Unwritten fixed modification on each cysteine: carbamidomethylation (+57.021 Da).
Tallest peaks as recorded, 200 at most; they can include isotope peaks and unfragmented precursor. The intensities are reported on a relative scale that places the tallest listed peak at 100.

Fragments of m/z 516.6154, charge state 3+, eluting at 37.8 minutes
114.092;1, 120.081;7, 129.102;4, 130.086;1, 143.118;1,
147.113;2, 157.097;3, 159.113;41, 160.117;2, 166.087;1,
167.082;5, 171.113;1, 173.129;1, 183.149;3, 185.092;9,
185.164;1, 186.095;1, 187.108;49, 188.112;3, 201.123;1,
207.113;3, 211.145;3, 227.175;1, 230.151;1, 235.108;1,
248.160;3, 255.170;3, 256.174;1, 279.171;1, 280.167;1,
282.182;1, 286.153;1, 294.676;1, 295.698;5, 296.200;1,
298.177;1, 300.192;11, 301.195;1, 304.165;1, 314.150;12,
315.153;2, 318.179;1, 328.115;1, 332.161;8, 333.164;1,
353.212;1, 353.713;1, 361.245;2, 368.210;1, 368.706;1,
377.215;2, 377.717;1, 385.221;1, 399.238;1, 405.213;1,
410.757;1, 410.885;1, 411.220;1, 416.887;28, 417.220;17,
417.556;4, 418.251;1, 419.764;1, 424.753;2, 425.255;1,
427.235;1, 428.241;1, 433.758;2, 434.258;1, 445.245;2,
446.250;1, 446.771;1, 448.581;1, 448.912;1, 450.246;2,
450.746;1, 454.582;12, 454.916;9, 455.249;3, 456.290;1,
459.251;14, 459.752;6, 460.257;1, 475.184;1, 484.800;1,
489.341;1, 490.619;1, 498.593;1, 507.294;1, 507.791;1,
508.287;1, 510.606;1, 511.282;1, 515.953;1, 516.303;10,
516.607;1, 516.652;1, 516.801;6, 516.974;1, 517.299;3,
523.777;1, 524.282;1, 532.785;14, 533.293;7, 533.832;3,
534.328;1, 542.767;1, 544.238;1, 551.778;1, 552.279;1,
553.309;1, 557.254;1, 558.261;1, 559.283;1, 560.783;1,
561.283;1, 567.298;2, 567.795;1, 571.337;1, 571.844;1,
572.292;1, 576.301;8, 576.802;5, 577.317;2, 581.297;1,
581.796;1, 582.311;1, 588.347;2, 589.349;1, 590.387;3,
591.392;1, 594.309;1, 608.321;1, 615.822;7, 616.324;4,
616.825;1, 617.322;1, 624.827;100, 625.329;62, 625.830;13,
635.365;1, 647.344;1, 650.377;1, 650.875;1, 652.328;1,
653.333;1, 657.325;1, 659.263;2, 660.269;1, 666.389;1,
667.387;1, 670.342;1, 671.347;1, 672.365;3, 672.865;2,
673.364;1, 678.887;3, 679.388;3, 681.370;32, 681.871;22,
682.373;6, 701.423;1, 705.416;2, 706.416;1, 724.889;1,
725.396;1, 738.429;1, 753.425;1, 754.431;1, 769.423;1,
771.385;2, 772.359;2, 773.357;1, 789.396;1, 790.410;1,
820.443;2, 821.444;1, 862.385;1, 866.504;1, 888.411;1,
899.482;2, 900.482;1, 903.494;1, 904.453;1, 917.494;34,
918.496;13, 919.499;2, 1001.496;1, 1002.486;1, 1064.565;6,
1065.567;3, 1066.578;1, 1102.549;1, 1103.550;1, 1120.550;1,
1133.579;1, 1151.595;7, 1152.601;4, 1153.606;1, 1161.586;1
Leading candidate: SVLPSFPDDTKLTK [0.99]
PTMs: none; Molecular formula: C70H114N16O23; Calculated monoisotopic mass: 1546.8243 Da; Matched intensity: 86%; Cleavages seen: 12 of 13; Stretches of unproven order: S1-V2
Explained peaks:
147.11 y1
248.16 y2
361.25 y3
489.34 y4
590.39 y5
295.70 y5^2
705.42 y6
353.21 y6^2
820.44 y7
917.49 y8
459.25 y8^2
1064.57 y9
532.79 y9^2
1151.60 y10
576.30 y10^2
624.83 y11^2
416.89 y11^3
681.37 y12^2
454.58 y12^3
187.11 b2
300.19 b3
129.10 y1-H2O
130.09 y1-NH3
230.15 y2-H2O
899.48 y8-H2O
450.25 y8-H2O^2
523.78 y9-H2O^2
1133.58 y10-H2O
567.30 y10-H2O^2
615.82 y11-H2O^2
672.37 y12-H2O^2
282.18 b3-H2O
159.11 a2
157.10 internal-PS-CO
167.08 internal-PS-H2O
183.15 internal-LP-CO
185.09 internal-PS
207.11 internal-SF-CO
211.15 internal-LP
235.11 internal-SF
280.17 internal-LPS-H2O
298.18 internal-LPS
314.15 internal-PSF-H2O
328.12 internal-PDD
332.16 internal-PSF
445.25 internal-LPSF
475.18 internal-FPDD
544.24 internal-PSFPD
557.25 internal-PDDTK
659.26 internal-PSFPDD
670.34 internal-PDDTKL
120.08 immonium F
160.12 a2 M+1
186.10 internal-PS M+1
188.11 b2 M+1
296.20 y5^2 M+1
301.20 b3 M+1
315.15 internal-PSF-H2O M+1
333.16 internal-PSF M+1
353.71 y6^2 M+1
417.22 y11^3 M+1
417.56 y11^3 M+2
446.25 internal-LPSF M+1
450.75 y8-H2O^2 M+1
454.92 y12^3 M+1
455.25 y12^3 M+2
459.75 y8^2 M+1
460.26 y8^2 M+2
524.28 y9-H2O^2 M+1
558.26 internal-PDDTK M+1
567.80 y10-H2O^2 M+1
576.80 y10^2 M+1
591.39 y5 M+1
616.32 y11-H2O^2 M+1
616.83 y11-H2O^2 M+2
617.32 y11-H2O^2 M+3
625.33 y11^2 M+1
625.83 y11^2 M+2
660.27 internal-PSFPDD M+1
671.35 internal-PDDTKL M+1
672.87 y12-H2O^2 M+1
673.36 y12-H2O^2 M+2
681.87 y12^2 M+1
682.37 y12^2 M+2
706.42 y6 M+1
821.44 y7 M+1
900.48 y8-H2O M+1
918.50 y8 M+1
919.50 y8 M+2
1065.57 y9 M+1
1066.58 y9 M+2
1152.60 y10 M+1
1153.61 y10 M+2

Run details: Experimental condition: run type: standard. Note that fragmentation was by HCD. These are synthetic peptides, not a digest.